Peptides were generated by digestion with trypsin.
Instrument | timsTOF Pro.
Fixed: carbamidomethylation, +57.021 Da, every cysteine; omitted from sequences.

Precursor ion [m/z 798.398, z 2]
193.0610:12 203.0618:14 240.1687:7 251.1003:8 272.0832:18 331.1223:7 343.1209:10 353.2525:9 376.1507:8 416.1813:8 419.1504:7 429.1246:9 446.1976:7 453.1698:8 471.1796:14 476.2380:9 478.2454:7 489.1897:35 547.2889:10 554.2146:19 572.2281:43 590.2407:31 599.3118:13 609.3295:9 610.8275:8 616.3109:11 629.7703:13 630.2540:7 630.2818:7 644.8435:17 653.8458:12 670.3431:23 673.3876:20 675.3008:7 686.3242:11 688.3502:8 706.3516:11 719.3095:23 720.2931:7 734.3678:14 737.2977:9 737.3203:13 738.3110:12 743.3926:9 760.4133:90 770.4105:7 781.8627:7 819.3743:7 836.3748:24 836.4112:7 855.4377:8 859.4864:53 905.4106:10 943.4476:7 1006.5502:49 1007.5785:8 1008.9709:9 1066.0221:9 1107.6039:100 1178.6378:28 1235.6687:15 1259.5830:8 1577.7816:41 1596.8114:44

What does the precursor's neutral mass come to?
1594.781 Da, i.e. (m/z − 1.00728) × 2.

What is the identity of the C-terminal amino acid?
K, that is, lysine.

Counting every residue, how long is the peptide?
It has 17 residues.

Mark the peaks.
272.0832 = b3-H2O, 331.1223 = internal SGAD, 343.1209 = b4-H2O, 471.1796 = b6-H2O, 489.1897 = b6, 572.2281 = b7-H2O, 590.2407 = b7, 609.3295 = y13-H2O(2+), 644.8435 = y14-H2O(2+), 653.8458 = y14(2+), 673.3876 = y7, 719.3095 = b8-H2O, 737.3203 = b8, 743.3926 = y8-NH3, 760.4133 = y8, 836.3748 = b9, 859.4864 = y9, 905.4106 = b10-H2O, 1006.5502 = y10, 1107.6039 = y11, 1178.6378 = y12, 1235.6687 = y13

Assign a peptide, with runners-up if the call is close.
DSSAGATFVSGADAVIK
Estimated confidence: 99%